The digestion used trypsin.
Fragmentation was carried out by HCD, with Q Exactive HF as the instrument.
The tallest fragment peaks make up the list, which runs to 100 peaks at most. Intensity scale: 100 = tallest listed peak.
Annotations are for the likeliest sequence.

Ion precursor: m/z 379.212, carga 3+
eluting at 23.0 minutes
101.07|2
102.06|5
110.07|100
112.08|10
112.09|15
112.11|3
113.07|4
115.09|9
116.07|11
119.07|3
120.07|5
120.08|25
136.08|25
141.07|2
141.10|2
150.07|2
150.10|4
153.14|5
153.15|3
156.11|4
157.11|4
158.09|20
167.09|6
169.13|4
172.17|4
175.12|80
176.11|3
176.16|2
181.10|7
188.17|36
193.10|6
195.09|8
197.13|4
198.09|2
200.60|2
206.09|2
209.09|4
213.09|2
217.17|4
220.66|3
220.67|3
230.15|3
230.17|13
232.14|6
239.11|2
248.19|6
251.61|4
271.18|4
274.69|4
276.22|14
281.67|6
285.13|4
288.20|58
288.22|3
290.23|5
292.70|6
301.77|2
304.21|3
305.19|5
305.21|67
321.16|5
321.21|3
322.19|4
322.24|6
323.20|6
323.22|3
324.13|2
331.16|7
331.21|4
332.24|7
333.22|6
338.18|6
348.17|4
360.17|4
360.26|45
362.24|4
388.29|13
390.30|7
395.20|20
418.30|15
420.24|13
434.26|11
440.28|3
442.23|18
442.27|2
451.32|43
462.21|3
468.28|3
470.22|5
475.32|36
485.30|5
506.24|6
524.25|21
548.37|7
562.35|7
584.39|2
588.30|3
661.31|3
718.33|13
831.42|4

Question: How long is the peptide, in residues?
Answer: 7 residues in total.

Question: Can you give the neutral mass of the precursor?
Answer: Neutral mass = 3 × (m/z − 1.00728) = 1134.614 Da.

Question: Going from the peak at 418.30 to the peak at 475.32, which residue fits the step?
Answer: Peak-to-peak difference 57.02; matches glycine (G), residue mass 57.02.

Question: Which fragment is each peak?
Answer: 175.12 = y1+; 338.18 = y2+; 395.20 = y3+; 524.25 = y4+; 661.31 = y5+; 331.16 = y5++; 718.33 = y6+; 418.30 = b1+; 475.32 = b2+; 157.11 = y1-H2O+; 158.09 = y1-NH3+; 321.16 = y2-NH3+; 506.24 = y4-H2O+; 390.30 = a1+; 584.39 = a3+; 324.13 = internal-GHE; 102.06 = imm(E); 110.07 = imm(H); 112.09 = imm(R-NH3); 136.08 = imm(Y); 305.21 = whole tag

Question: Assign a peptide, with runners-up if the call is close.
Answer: [TMTpro]-LGHEGYR, almost certain

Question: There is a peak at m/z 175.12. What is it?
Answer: Assignment for m/z 175.12: y1+, i.e. the last residue (R), charge 1+.

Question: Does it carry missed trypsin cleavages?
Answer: Missed sites: 0.

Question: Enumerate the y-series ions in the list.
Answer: y1, y2, y3, y4, y5 and y6.

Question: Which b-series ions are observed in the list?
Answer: b1 and b2.